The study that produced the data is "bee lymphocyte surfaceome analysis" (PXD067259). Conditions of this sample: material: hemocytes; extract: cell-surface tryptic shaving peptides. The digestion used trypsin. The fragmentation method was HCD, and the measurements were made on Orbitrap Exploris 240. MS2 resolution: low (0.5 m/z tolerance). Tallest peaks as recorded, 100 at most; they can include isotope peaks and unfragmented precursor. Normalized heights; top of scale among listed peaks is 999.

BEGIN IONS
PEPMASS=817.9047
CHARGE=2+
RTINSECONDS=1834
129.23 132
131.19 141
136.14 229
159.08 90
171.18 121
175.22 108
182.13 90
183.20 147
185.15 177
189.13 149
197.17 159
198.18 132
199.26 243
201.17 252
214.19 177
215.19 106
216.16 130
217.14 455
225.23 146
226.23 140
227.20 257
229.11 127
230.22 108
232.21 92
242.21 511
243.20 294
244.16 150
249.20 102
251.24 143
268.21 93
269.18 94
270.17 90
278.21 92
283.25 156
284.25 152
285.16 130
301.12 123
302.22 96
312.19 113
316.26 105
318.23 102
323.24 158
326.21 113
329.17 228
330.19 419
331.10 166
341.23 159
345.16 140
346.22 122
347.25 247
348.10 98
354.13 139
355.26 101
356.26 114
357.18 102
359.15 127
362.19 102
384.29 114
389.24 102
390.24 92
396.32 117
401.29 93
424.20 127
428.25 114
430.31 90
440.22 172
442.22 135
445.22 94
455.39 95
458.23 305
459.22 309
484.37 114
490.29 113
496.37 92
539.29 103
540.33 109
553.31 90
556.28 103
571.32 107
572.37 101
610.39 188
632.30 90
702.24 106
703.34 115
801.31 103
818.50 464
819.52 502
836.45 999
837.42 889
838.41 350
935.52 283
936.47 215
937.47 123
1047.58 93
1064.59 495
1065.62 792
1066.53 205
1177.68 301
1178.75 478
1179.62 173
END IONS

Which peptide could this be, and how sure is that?
TDLQIEVPENTYGR (almost certain)

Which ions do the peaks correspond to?
imm(Y) 136.14 | y1 175.22 | a2 189.13 | y2-H2O 214.19 | b2 217.14 | y2 232.21 | b3-H2O 312.19 | b3 330.19 | a4 430.31 | b4-H2O 440.22 | b4 458.23 | y4 496.37 | b5-H2O 553.31 | b5 571.32 | y5 610.39 | y7 836.45 | y8 935.52 | y8 iso1 936.47 | y9 1064.59 | y10 1177.68

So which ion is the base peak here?
m/z: 836.45 | Ion: y7 | Description: the last 7 residues (PENTYGR), charge 1+

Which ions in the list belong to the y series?
y1, y2, y4, y5, y7, y8, y9 and y10.

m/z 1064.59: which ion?
The ion observed at m/z 1064.59 is y9. It represents the last 9 residues (EVPENTYGR), charge 1+.